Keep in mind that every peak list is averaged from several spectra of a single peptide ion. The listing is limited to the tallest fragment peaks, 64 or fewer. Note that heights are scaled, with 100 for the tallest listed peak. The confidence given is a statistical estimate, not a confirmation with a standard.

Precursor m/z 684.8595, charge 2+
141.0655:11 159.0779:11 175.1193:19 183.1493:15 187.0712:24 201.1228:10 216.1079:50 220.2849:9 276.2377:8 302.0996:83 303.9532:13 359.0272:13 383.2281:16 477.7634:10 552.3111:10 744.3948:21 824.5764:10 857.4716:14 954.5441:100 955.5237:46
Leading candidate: N[Deamidated]ADLPLAQAAIDR
Assignment confidence: 0.99
Modified residues: deamidation on N1
Formula: C58H97N17O21
Calculated mass: 1367.7045 Da
Share of listed intensity explained: 59%
Bond coverage: 6 of 12
Source protein: Outer membrane protein assembly factor BamD (bamD, P0AC02)
Position in protein: 82-94
Taxon: Escherichia coli
Residues whose order the peaks leave open: N1-A2, A7-D12
Peak annotations:
  159.0779 a2
  175.1193 y1
  187.0712 b2
  302.0996 b3
  477.7634 y9(2+)
  552.3111 PLAQAA internal
  744.3948 y7
  857.4716 y8
  954.5441 y9

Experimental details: The sample under study is from Escherichia coli. Precursors were fragmented using HCD.